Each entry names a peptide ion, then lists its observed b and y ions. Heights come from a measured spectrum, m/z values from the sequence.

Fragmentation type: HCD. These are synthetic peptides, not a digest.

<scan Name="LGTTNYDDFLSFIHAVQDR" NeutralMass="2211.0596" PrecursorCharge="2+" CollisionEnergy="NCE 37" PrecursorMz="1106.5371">
<ms2>
  <ion moz="725.369" relInt="100" annotation="y6"/>
  <ion moz="1072.553" relInt="92" annotation="y9"/>
  <ion moz="588.310" relInt="63" annotation="y5"/>
  <ion moz="175.119" relInt="56" annotation="y1"/>
  <ion moz="1185.637" relInt="49" annotation="y10"/>
  <ion moz="838.453" relInt="44" annotation="y7"/>
  <ion moz="985.521" relInt="39" annotation="y8"/>
  <ion moz="517.273" relInt="38" annotation="y4"/>
  <ion moz="418.204" relInt="34" annotation="y3"/>
  <ion moz="1332.706" relInt="34" annotation="y11"/>
  <ion moz="1562.760" relInt="32" annotation="y13"/>
  <ion moz="1447.733" relInt="26" annotation="y12"/>
  <ion moz="171.113" relInt="17" annotation="b2"/>
  <ion moz="290.146" relInt="14" annotation="y2"/>
  <ion moz="272.160" relInt="12" annotation="b3"/>
  <ion moz="1725.823" relInt="12" annotation="y14"/>
  <ion moz="650.314" relInt="5" annotation="b6"/>
  <ion moz="666.857" relInt="4" annotation="y11++"/>
  <ion moz="765.341" relInt="4" annotation="b7"/>
  <ion moz="487.251" relInt="3" annotation="b5"/>
</ms2>
</scan>

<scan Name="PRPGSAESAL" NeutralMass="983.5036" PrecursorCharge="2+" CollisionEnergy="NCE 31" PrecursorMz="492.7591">
<ms2>
  <ion moz="695.347" relInt="100" annotation="b7"/>
  <ion moz="853.416" relInt="100" annotation="b9"/>
  <ion moz="254.161" relInt="86" annotation="b2"/>
  <ion moz="132.102" relInt="85" annotation="y1"/>
  <ion moz="782.379" relInt="77" annotation="b8"/>
  <ion moz="391.693" relInt="68" annotation="b8++"/>
  <ion moz="203.139" relInt="53" annotation="y2"/>
  <ion moz="348.177" relInt="52" annotation="b7++"/>
  <ion moz="566.305" relInt="34" annotation="b6"/>
  <ion moz="427.212" relInt="24" annotation="b9++"/>
  <ion moz="495.267" relInt="19" annotation="b5"/>
  <ion moz="731.357" relInt="16" annotation="y8"/>
  <ion moz="283.656" relInt="11" annotation="b6++"/>
</ms2>
</scan>

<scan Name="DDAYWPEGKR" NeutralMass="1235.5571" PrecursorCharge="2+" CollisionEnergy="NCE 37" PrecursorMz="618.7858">
<ms2>
  <ion moz="586.331" relInt="100" annotation="y5"/>
  <ion moz="302.098" relInt="54" annotation="b3"/>
  <ion moz="772.410" relInt="42" annotation="y6"/>
  <ion moz="231.061" relInt="38" annotation="b2"/>
  <ion moz="175.119" relInt="14" annotation="y1"/>
  <ion moz="360.235" relInt="14" annotation="y3"/>
  <ion moz="935.473" relInt="14" annotation="y7"/>
  <ion moz="489.278" relInt="5" annotation="y4"/>
  <ion moz="293.669" relInt="4" annotation="y5++"/>
  <ion moz="1006.510" relInt="4" annotation="y8"/>
  <ion moz="465.162" relInt="3" annotation="b4"/>
  <ion moz="651.241" relInt="3" annotation="b5"/>
  <ion moz="386.709" relInt="2" annotation="y6++"/>
</ms2>
</scan>

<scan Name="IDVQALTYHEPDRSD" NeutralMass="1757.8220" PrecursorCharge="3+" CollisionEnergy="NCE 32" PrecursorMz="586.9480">
<ms2>
  <ion moz="589.258" relInt="100" annotation="y5"/>
  <ion moz="823.376" relInt="96" annotation="y14++"/>
  <ion moz="652.299" relInt="95" annotation="y11++"/>
  <ion moz="229.118" relInt="79" annotation="b2"/>
  <ion moz="765.863" relInt="67" annotation="y13++"/>
  <ion moz="855.359" relInt="57" annotation="y7"/>
  <ion moz="716.329" relInt="50" annotation="y12++"/>
  <ion moz="616.781" relInt="47" annotation="y10++"/>
  <ion moz="1119.470" relInt="46" annotation="y9"/>
  <ion moz="718.300" relInt="41" annotation="y6"/>
  <ion moz="1018.422" relInt="37" annotation="y8"/>
  <ion moz="560.239" relInt="31" annotation="y9++"/>
  <ion moz="428.183" relInt="27" annotation="y7++"/>
  <ion moz="134.045" relInt="24" annotation="y1"/>
  <ion moz="377.178" relInt="23" annotation="y3"/>
  <ion moz="509.715" relInt="18" annotation="y8++"/>
  <ion moz="1303.591" relInt="16" annotation="y11"/>
  <ion moz="328.187" relInt="13" annotation="b3"/>
  <ion moz="1232.554" relInt="13" annotation="y10"/>
  <ion moz="527.282" relInt="9" annotation="b5"/>
</ms2>
</scan>

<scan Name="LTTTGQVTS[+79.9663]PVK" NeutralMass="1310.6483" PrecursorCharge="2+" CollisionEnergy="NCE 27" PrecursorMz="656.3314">
<ms2>
  <ion moz="895.428" relInt="100" annotation="y8"/>
  <ion moz="1097.524" relInt="99" annotation="y10"/>
  <ion moz="996.476" relInt="68" annotation="y9"/>
  <ion moz="215.139" relInt="52" annotation="b2"/>
  <ion moz="710.348" relInt="33" annotation="y6"/>
  <ion moz="549.266" relInt="32" annotation="y10++"/>
  <ion moz="611.280" relInt="29" annotation="y5"/>
  <ion moz="1198.572" relInt="20" annotation="y11"/>
  <ion moz="510.232" relInt="17" annotation="y4"/>
  <ion moz="147.113" relInt="15" annotation="y1"/>
  <ion moz="343.234" relInt="15" annotation="y3"/>
  <ion moz="599.789" relInt="12" annotation="y11++"/>
  <ion moz="838.407" relInt="9" annotation="y7"/>
  <ion moz="498.742" relInt="7" annotation="y9++"/>
  <ion moz="602.314" relInt="5" annotation="b6"/>
  <ion moz="701.383" relInt="4" annotation="b7"/>
</ms2>
</scan>

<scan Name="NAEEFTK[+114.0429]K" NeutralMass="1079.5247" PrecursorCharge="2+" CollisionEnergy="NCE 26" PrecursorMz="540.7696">
<ms2>
  <ion moz="766.409" relInt="100" annotation="y5"/>
  <ion moz="637.367" relInt="68" annotation="y4"/>
  <ion moz="895.452" relInt="56" annotation="y6"/>
  <ion moz="186.087" relInt="48" annotation="b2"/>
  <ion moz="483.748" relInt="45" annotation="y7++"/>
  <ion moz="315.130" relInt="44" annotation="b3"/>
  <ion moz="490.298" relInt="26" annotation="y3"/>
  <ion moz="444.173" relInt="25" annotation="b4"/>
  <ion moz="389.251" relInt="13" annotation="y2"/>
  <ion moz="147.113" relInt="12" annotation="y1"/>
</ms2>
</scan>

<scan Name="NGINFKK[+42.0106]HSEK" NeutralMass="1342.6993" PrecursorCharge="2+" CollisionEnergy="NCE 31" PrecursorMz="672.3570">
<ms2>
  <ion moz="1059.558" relInt="100" annotation="y8"/>
  <ion moz="172.072" relInt="58" annotation="b2"/>
  <ion moz="285.156" relInt="50" annotation="b3"/>
  <ion moz="615.336" relInt="42" annotation="y10++"/>
  <ion moz="945.515" relInt="42" annotation="y7"/>
  <ion moz="670.352" relInt="35" annotation="y5"/>
  <ion moz="798.447" relInt="35" annotation="y6"/>
  <ion moz="530.283" relInt="32" annotation="y8++"/>
  <ion moz="500.246" relInt="31" annotation="y4"/>
  <ion moz="147.113" relInt="27" annotation="y1"/>
  <ion moz="363.187" relInt="27" annotation="y3"/>
  <ion moz="586.825" relInt="22" annotation="y9++"/>
  <ion moz="599.304" relInt="20" annotation="b10++"/>
  <ion moz="981.526" relInt="17" annotation="b8"/>
  <ion moz="1229.664" relInt="11" annotation="y10"/>
  <ion moz="1068.558" relInt="6" annotation="b9"/>
  <ion moz="276.155" relInt="5" annotation="y2"/>
  <ion moz="399.199" relInt="5" annotation="b4"/>
  <ion moz="534.783" relInt="5" annotation="b9++"/>
  <ion moz="1197.601" relInt="5" annotation="b10"/>
  <ion moz="546.267" relInt="4" annotation="b5"/>
</ms2>
</scan>

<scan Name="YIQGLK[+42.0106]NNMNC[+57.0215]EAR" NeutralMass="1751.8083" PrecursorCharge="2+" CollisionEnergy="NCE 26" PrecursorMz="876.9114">
<ms2>
  <ion moz="1348.610" relInt="100" annotation="y11"/>
  <ion moz="1008.399" relInt="96" annotation="y8"/>
  <ion moz="1178.504" relInt="95" annotation="y9"/>
  <ion moz="738.838" relInt="81" annotation="y12++"/>
  <ion moz="894.356" relInt="39" annotation="y7"/>
  <ion moz="649.272" relInt="29" annotation="y5"/>
  <ion moz="405.213" relInt="26" annotation="b3"/>
  <ion moz="462.235" relInt="26" annotation="b4"/>
  <ion moz="1476.668" relInt="26" annotation="y12"/>
  <ion moz="277.155" relInt="23" annotation="b2"/>
  <ion moz="780.313" relInt="21" annotation="y6"/>
  <ion moz="535.229" relInt="18" annotation="y4"/>
  <ion moz="1291.588" relInt="17" annotation="y10"/>
  <ion moz="745.424" relInt="15" annotation="b6"/>
  <ion moz="246.156" relInt="14" annotation="y2"/>
  <ion moz="575.319" relInt="13" annotation="b5"/>
  <ion moz="175.119" relInt="10" annotation="y1"/>
  <ion moz="375.199" relInt="10" annotation="y3"/>
  <ion moz="795.380" relInt="9" annotation="y13++"/>
  <ion moz="589.756" relInt="7" annotation="y9++"/>
  <ion moz="646.298" relInt="2" annotation="y10++"/>
  <ion moz="674.808" relInt="2" annotation="y11++"/>
  <ion moz="1104.551" relInt="2" annotation="b9"/>
</ms2>
</scan>

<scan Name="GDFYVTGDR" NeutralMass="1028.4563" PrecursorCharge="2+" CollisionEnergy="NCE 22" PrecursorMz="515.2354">
<ms2>
  <ion moz="547.283" relInt="100" annotation="y5"/>
  <ion moz="448.215" relInt="86" annotation="y4"/>
  <ion moz="710.347" relInt="55" annotation="y6"/>
  <ion moz="320.124" relInt="37" annotation="b3"/>
  <ion moz="429.211" relInt="33" annotation="y7++"/>
  <ion moz="347.167" relInt="26" annotation="y3"/>
  <ion moz="483.187" relInt="22" annotation="b4"/>
  <ion moz="582.256" relInt="20" annotation="b5"/>
  <ion moz="857.415" relInt="9" annotation="y7"/>
  <ion moz="683.304" relInt="7" annotation="b6"/>
  <ion moz="173.056" relInt="5" annotation="b2"/>
  <ion moz="355.677" relInt="4" annotation="y6++"/>
  <ion moz="175.119" relInt="3" annotation="y1"/>
  <ion moz="290.146" relInt="2" annotation="y2"/>
</ms2>
</scan>

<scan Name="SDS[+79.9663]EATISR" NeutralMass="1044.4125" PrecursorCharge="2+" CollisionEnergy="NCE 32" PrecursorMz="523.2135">
<ms2>
  <ion moz="547.320" relInt="100" annotation="y5"/>
  <ion moz="476.283" relInt="71" annotation="y4"/>
  <ion moz="676.362" relInt="38" annotation="y6"/>
  <ion moz="262.151" relInt="26" annotation="y2"/>
  <ion moz="375.235" relInt="25" annotation="y3"/>
  <ion moz="175.119" relInt="21" annotation="y1"/>
  <ion moz="203.066" relInt="5" annotation="b2"/>
  <ion moz="370.065" relInt="4" annotation="b3"/>
</ms2>
</scan>

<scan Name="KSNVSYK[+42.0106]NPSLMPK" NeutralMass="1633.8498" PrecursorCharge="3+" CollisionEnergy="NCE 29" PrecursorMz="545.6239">
<ms2>
  <ion moz="672.375" relInt="100" annotation="y6"/>
  <ion moz="336.691" relInt="52" annotation="y6++"/>
  <ion moz="244.166" relInt="46" annotation="y2"/>
  <ion moz="786.418" relInt="37" annotation="y7"/>
  <ion moz="679.341" relInt="24" annotation="b6"/>
  <ion moz="849.446" relInt="22" annotation="b7"/>
  <ion moz="516.278" relInt="17" annotation="b5"/>
  <ion moz="575.322" relInt="17" annotation="y5"/>
  <ion moz="963.489" relInt="17" annotation="b8"/>
  <ion moz="375.206" relInt="16" annotation="y3"/>
  <ion moz="147.113" relInt="13" annotation="y1"/>
  <ion moz="429.246" relInt="12" annotation="b4"/>
  <ion moz="488.290" relInt="10" annotation="y4"/>
  <ion moz="425.227" relInt="6" annotation="b7++"/>
  <ion moz="482.248" relInt="6" annotation="b8++"/>
  <ion moz="330.177" relInt="2" annotation="b3"/>
  <ion moz="393.713" relInt="2" annotation="y7++"/>
  <ion moz="478.765" relInt="2" annotation="y8++"/>
  <ion moz="956.523" relInt="2" annotation="y8"/>
</ms2>
</scan>